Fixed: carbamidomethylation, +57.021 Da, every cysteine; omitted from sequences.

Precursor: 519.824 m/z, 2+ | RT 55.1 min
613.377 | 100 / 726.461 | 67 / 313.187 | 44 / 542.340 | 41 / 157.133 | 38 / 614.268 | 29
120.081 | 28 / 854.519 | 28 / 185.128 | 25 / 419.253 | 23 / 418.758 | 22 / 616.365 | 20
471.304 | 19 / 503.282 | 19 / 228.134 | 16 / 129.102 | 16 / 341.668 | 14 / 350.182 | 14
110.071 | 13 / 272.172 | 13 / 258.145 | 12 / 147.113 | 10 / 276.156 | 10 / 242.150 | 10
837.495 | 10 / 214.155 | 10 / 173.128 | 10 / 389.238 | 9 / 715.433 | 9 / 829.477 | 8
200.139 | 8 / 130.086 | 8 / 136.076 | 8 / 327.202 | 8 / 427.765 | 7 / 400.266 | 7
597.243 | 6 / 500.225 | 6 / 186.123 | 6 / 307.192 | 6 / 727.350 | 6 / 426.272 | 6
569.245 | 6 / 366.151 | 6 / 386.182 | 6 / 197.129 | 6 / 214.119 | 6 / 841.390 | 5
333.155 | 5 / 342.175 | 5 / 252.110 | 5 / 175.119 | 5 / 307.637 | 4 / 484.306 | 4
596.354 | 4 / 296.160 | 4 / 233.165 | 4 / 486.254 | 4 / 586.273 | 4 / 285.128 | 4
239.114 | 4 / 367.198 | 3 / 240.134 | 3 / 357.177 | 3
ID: ALQIAAAKPR
Chance of being right: 99%
Modified residues: none; Calculated monoisotopic mass: 1037.6346 Da; Termini: one end was not made by the enzyme
Assignments: 175.119 [y1+], 272.172 [y2+], 400.266 [y3+], 471.304 [y4+], 542.340 [y5+], 613.377 [y6+], 307.192 [y6++], 726.461 [y7+], 854.519 [y8+], 427.765 [y8++], 484.306 [y9++], 185.128 [b2+], 313.187 [b3+], 426.272 [b4+], 596.354 [y6-NH3+], 837.495 [y8-NH3+], 419.253 [y8-NH3++], 296.160 [b3-NH3+], 157.133 [a2+], 200.139 [internal AK], 214.119 [internal AAA], 214.155 [internal LQ-CO], 242.150 [internal LQ], 327.202 [internal IAAA]

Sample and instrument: Proteolysis was carried out with trypsin. Run on Orbitrap Exploris 480, fragmented with HCD.